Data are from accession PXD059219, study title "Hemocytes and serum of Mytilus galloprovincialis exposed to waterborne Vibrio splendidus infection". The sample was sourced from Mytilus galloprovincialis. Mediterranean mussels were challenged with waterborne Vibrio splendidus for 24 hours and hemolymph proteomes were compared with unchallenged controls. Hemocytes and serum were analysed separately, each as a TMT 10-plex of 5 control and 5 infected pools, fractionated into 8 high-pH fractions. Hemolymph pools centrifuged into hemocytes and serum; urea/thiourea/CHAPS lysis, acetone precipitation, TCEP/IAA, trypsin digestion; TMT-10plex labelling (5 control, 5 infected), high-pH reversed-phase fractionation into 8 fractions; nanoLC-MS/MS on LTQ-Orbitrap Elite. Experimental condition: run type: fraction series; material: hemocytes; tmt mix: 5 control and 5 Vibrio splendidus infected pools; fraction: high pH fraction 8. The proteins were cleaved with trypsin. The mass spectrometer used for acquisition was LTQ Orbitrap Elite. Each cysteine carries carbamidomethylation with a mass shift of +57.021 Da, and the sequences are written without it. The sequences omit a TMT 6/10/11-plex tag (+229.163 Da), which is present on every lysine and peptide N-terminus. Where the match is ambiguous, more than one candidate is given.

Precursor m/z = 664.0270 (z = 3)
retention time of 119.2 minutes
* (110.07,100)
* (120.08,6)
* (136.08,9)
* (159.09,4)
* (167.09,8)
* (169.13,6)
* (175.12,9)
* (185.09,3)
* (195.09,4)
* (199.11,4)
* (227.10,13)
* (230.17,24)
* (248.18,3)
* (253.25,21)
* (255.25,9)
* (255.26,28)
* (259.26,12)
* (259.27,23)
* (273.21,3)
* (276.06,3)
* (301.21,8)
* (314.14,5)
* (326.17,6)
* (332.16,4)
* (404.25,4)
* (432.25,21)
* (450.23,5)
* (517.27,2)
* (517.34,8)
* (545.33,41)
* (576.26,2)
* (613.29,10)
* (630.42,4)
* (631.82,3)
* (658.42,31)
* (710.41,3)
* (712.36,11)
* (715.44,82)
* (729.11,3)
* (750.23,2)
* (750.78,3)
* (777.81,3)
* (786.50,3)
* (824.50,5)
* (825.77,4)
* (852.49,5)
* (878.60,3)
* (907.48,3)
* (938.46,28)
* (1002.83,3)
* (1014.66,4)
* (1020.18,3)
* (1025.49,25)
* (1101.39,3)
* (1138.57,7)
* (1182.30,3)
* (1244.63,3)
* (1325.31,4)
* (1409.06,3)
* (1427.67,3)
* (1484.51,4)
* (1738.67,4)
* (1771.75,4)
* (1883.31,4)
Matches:
1. AMLLGHLSPEVYTSSR	high
Calculated mass: 1989.0556 Da
Error: +1.8 ppm
Intensity explained: 71%
Protein match: Transforming growth factor-beta-induced protein (MGAL_10B071309, A0A8B6C1U1)
Position in protein: 266-281
Taxon: Mytilus galloprovincialis
Neutral mass: 1989.059 Da
Identified fragments: 110.07 is imm. H, 715.44 is b5, 545.33 is b3, 658.42 is b4, 938.46 is y8, 1025.49 is y9, 230.17 is whole tag, 432.25 is b2, 227.10 is int. PE, 712.36 is y6, 613.29 is y5, 136.08 is imm. Y, 175.12 is y1, 167.09 is int. GH-CO, 517.34 is a3, 301.21 is b1, 1138.57 is y10, 326.17 is int. PEV, 852.49 is b6, 824.50 is a6, 314.14 is int. SPE, 450.23 is y4, 404.25 is a2, 199.11 is int. PE-CO, 630.42 is a4, 195.09 is int. GH, 332.16 is y3-NH3, 185.09 is int. SP, 273.21 is a1